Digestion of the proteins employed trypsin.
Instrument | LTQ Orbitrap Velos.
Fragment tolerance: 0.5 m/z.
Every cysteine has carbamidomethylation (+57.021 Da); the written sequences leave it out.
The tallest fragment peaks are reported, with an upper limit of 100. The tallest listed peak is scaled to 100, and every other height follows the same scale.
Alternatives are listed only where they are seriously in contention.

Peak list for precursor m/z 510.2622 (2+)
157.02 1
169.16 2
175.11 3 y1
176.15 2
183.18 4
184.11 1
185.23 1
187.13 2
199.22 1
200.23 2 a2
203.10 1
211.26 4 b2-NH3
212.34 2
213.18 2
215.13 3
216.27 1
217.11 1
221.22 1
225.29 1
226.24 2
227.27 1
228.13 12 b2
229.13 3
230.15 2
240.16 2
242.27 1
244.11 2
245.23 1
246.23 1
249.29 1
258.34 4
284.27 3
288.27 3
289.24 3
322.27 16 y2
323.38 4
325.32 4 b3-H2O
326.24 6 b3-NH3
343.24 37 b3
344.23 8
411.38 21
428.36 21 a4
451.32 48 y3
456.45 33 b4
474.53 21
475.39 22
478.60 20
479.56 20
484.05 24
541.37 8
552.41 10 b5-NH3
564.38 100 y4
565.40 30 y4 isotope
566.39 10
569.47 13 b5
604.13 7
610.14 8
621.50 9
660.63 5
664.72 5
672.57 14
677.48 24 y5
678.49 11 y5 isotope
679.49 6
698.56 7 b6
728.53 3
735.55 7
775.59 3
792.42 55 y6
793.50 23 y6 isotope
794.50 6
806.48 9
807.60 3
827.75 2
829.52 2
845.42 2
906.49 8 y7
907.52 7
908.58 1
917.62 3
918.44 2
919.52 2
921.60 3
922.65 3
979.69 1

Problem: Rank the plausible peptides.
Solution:
1) LNDILEM[+15.9949]R - 99%

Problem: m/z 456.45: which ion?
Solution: m/z 456.45 is labelled b4, which refers to the first 4 residues (LNDI), charge 1+.

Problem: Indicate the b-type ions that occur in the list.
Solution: b2, b3, b4, b5 and b6.

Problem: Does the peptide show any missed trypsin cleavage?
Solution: None were missed.

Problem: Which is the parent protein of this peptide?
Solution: DEAD-box ATP-dependent RNA helicase 14 (RH14, Q8H136), residues 291 to 298; number of other genes with the same peptide: 3.